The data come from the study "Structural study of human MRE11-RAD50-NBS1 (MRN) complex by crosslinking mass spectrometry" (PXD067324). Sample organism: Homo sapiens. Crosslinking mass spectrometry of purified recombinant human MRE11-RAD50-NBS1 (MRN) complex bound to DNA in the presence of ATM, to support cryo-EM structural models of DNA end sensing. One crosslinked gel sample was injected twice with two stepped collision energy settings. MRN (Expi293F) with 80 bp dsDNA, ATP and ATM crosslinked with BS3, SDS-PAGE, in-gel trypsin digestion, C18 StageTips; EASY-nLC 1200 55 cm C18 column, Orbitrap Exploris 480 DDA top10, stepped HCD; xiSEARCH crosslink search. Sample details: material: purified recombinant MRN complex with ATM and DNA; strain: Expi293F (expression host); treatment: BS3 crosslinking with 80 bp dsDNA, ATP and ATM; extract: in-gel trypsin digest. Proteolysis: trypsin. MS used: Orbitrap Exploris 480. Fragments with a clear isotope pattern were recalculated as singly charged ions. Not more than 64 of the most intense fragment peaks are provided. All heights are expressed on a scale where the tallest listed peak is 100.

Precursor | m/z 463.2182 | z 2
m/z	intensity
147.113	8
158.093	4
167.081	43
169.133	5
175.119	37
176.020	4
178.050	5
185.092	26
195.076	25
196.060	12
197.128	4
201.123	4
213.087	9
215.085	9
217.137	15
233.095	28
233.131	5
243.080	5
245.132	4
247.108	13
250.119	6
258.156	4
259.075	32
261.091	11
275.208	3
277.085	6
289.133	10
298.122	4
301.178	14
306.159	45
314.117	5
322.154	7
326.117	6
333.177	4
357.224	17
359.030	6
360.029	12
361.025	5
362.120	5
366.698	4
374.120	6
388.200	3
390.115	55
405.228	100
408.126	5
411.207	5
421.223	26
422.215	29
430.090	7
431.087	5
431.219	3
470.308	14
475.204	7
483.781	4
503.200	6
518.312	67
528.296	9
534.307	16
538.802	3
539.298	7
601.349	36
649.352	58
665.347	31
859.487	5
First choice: EMM(ox)IVMR
Reliability: 60%
Could also be: EM(ox)MIVMR - 40%
Same sequence; the site is what is uncertain.
Organism: Homo sapiens
Peaks accounted for under the best match: 158.09 y1-17, 175.12 y1, 233.10 a2, 243.08 b2-18, 261.09 b2, 289.13 y2-17, 301.18 y5-64^2, 306.16 y2, 333.18 y5^2, 388.20 y3-17, 390.12 b3-18, 405.23 y3, 408.13 b3, 431.22 parent-64^2, 503.20 b4-18, 518.31 y4, 601.35 y5-64, 665.35 y5